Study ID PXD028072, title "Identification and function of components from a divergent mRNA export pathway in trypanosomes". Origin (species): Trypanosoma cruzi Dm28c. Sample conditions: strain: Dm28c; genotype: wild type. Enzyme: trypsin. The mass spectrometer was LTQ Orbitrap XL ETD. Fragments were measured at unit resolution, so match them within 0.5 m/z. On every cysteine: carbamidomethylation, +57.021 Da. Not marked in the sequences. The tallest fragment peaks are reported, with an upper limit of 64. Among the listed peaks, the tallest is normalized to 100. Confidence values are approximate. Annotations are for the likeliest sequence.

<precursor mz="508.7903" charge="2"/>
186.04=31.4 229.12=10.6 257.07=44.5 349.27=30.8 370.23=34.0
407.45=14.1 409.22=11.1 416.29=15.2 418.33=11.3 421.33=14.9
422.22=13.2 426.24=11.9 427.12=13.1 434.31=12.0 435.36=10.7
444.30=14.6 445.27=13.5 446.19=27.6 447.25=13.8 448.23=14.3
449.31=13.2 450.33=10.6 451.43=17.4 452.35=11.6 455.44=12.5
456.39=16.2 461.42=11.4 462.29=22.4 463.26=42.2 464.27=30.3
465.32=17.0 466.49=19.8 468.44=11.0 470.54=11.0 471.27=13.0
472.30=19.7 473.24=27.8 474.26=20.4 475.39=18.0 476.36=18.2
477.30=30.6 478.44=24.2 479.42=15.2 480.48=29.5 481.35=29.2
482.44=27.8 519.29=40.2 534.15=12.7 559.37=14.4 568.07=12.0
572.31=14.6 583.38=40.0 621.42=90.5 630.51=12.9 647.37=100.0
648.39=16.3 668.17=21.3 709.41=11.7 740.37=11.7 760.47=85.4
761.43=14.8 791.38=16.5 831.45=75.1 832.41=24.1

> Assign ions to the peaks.
y(3)+ = 349.27, y(4)+ = 462.29, y(5)+ = 519.29, y(6)+ = 647.37, y(7)+ = 760.47, y(8)+ = 831.45, y(8)++ = 416.29, b(2)+ = 186.04, b(3)+ = 257.07, b(4)+ = 370.23, y(4)-H2O+ = 444.30, a(3)+ = 229.12, y(6)+ iso1 = 648.39, y(7)+ iso1 = 761.43, y(8)+ iso1 = 832.41

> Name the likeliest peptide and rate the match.
NAAIQGITTK [near certain]

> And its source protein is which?
PCI domain-containing protein (TCDM_05619, V5BDS8), residues 542 to 551.